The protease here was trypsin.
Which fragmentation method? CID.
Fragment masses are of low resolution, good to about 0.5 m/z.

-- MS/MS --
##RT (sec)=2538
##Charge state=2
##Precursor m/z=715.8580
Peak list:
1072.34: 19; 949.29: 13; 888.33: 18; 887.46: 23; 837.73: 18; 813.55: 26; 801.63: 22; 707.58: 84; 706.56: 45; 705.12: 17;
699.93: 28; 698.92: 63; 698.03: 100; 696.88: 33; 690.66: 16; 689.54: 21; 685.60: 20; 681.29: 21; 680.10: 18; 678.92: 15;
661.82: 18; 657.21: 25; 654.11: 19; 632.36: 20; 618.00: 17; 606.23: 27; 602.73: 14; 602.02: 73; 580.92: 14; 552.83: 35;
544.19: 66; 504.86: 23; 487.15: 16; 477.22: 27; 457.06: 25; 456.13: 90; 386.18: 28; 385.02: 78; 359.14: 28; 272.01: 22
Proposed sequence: YYYQVGIGQSPR - firm
Elemental formula: C66H95N17O19
Calculated mass: 1429.6990 Da
Bonds covered: 7 of 11
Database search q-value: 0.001
Measured neutral mass: 1429.701 Da
Order not fixed by the main ion series: Y3-Q4, V5-G6, P11-R12
Ion assignments: 544.19 (y5); 706.56 (prec-H2O^2); 552.83 (y10^2); 359.14 (y3); 813.55 (y8); 657.21 (y6); 887.46 (b7); 272.01 (y2); 1072.34 (b9); 618.00 (b4); 487.15 (y4)